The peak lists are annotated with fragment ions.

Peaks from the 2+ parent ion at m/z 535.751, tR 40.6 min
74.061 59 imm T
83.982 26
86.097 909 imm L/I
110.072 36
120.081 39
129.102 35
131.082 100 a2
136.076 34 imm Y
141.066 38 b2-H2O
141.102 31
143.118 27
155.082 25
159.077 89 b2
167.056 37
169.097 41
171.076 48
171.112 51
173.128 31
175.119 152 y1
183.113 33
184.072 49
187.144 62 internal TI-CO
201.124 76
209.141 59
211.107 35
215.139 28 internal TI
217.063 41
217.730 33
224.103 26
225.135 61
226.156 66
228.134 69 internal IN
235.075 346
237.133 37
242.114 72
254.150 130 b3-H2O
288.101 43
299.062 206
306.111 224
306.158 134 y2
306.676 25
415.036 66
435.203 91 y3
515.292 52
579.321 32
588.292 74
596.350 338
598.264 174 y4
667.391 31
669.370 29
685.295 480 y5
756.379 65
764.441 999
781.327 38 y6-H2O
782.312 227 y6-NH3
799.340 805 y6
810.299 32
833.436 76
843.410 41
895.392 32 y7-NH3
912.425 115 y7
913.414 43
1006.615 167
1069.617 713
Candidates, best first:
- GTINSYEMR (0.85)
- GTLNSYEMR (0.15)
Formula: C44H71N13O16S; Calculated mass: 1069.4862 Da; Bond coverage: 7 of 8; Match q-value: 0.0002

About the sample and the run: The analysed material came from Homo sapiens. Sample details: extract: MHC class I immunoprecipitated peptides. There was no protease digestion in this experiment. Acquisition instrument: orbitrap.